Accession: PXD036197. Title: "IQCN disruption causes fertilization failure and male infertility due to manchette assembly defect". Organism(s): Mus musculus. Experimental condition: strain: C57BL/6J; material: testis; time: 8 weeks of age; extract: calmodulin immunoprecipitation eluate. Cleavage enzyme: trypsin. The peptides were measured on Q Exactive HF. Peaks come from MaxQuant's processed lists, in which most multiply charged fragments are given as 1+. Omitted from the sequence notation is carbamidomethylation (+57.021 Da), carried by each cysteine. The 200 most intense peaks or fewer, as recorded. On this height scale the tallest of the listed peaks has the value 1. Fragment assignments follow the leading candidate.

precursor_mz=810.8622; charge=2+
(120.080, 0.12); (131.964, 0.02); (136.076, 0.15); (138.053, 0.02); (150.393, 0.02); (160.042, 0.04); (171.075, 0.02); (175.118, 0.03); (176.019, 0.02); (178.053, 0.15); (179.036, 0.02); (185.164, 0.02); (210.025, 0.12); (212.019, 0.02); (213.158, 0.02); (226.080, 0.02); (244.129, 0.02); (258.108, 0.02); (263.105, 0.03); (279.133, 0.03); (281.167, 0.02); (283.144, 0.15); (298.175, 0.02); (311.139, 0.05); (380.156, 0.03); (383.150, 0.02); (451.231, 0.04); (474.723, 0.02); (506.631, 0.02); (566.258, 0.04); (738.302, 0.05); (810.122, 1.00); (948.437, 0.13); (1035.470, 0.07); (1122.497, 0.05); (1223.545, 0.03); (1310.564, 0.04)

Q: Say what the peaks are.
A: 136.076: imm Y; 283.144: a2; 948.437: y8; 120.080: imm F; 1035.470: y9; 738.302: y6; 311.139: b2; 1122.497: y10; 566.258: y4; 1310.564: y12; 451.231: y3; 380.156: b3-H2O; 1223.545: y11; 175.118: y1; 298.175: internal SPI; 474.723: y8^2

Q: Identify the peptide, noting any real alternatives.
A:
- FYSTSSPIGDDFER 99%

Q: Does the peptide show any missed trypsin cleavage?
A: None present.

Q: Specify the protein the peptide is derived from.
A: Inactive serine/threonine-protein kinase TEX14 (Tex14, Q7M6U3), residues 1055 to 1068.